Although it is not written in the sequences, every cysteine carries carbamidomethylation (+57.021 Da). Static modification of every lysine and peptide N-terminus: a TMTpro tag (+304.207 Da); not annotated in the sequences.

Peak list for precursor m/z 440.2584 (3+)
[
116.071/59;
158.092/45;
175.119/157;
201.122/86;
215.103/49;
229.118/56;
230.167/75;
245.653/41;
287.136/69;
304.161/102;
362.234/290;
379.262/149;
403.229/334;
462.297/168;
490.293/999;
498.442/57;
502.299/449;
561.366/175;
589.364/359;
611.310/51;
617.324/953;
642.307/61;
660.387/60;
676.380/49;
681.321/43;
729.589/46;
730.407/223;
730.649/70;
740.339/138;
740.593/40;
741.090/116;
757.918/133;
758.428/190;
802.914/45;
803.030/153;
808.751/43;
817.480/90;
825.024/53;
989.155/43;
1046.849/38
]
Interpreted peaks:
- y1 +R, 175.119
- y2 +E, 304.161
- y3 +V, 403.229
- y4 +V, 502.299
- y5 +D, 617.324
- y6 +L, 730.407
- b1 +G, 362.234
- b2 +Q, 490.293
- b3 +V, 589.364
- b5 +LD, 817.480
- y1-NH3, 158.092
- y2-NH3, 287.136
- a2, 462.297
- a3, 561.366
- int(LD-CO), 201.122
- int(DV), 215.103
- int(LD), 229.118
ID: GQVLDVVER
Est. probability: 0.99
Modifications: only the fixed ones
Theoretical neutral mass: 1317.7577 Da
Mass error: -3.3 ppm
Intensity explained: 72%
Bond coverage: 8 of 8
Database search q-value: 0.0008

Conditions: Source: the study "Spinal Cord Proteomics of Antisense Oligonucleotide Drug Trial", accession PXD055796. The sample under study is from Homo sapiens. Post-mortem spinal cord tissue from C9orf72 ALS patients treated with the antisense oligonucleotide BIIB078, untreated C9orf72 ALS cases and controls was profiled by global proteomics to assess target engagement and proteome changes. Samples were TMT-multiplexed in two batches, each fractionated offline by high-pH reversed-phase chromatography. Sample details: run type: fraction series; material: spinal cord tissue; extract: high-pH reversed-phase peptide fraction; fraction: 58. Proteolysis: trypsin. Spectra were acquired by HCD fragmentation; the instrument was Orbitrap Astral.